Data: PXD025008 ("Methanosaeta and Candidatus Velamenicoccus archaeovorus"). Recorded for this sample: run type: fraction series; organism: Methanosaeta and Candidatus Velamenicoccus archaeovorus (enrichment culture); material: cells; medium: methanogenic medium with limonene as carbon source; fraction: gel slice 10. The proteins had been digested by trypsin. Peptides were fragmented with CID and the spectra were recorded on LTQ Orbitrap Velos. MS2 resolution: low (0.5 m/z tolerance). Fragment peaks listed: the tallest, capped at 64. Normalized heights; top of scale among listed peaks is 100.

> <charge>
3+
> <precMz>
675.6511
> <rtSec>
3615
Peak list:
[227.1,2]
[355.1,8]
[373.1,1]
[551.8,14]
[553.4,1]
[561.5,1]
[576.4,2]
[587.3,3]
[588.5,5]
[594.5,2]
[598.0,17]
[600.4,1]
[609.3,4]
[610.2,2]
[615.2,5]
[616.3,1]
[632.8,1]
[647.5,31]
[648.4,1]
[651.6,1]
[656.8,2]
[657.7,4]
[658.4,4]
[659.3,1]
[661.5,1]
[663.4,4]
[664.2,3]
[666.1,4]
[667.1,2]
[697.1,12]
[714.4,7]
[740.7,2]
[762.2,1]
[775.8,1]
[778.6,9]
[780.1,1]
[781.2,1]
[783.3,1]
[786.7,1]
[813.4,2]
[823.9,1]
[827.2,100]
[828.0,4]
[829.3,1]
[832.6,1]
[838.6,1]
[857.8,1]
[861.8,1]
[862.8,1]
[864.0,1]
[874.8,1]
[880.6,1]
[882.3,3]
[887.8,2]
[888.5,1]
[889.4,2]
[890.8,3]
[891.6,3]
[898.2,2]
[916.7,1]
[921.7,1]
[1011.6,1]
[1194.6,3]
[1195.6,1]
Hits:
#1 EDQPYVVPMSFVYHEGK - probable, 90%
Theoretical neutral mass: 2023.9350 Da
Matched intensity: 66%
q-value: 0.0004
Neutral mass: 2023.931 Da
Order taken from the database: E1-D2, P4-V7, P8-K17
Peak identities:
  1194.6 y10
  598.0 y10^2+
  827.2 y14^2+
  551.8 y14^3+
  890.8 y15^2+
  594.5 y15^3+
  355.1 b3-H2O
  813.4 b7-H2O
  647.5 y11^2+ or b11^2+
  697.1 y12^2+ or b12^2+
  778.6 y13^2+ or b13^2+
  1195.6 y10 13C